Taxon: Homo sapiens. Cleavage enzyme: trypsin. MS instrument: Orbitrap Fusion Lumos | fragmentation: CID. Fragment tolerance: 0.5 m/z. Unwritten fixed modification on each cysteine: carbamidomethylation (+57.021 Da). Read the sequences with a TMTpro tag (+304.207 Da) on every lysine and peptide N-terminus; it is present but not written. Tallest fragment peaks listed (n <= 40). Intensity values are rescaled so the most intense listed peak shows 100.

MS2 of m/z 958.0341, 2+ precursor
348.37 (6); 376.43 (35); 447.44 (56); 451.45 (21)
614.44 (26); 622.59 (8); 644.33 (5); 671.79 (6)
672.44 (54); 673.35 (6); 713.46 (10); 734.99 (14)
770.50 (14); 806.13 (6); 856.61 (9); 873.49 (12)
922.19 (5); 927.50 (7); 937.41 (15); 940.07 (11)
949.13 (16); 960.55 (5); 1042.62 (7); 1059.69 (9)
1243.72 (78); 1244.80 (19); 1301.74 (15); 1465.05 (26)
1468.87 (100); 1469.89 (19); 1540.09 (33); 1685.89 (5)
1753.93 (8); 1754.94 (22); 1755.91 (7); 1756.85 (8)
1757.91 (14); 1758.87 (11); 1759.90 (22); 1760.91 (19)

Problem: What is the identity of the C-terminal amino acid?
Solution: Lysine, K.

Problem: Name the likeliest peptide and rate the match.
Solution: {"AAPQPSVSCVYK": "almost certain, 99%"}

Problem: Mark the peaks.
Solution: y10 at 1468.87; y8 at 1243.72; b2 at 447.44; b4 at 672.44; b1 at 376.43; y11 at 1540.09; y2 at 614.44; y1 at 451.45; y10 M+1 at 1469.89; y8 M+1 at 1244.80; prec-H2O++ at 949.13; b10 at 1301.74; y11++ at 770.50; y10++ at 734.99; y4 at 873.49; y3 at 713.46; b6 at 856.61; y6 at 1059.69; y8++ at 622.59; a7 at 927.50; b4 M+1 at 673.35; a1 at 348.37; y5 at 960.55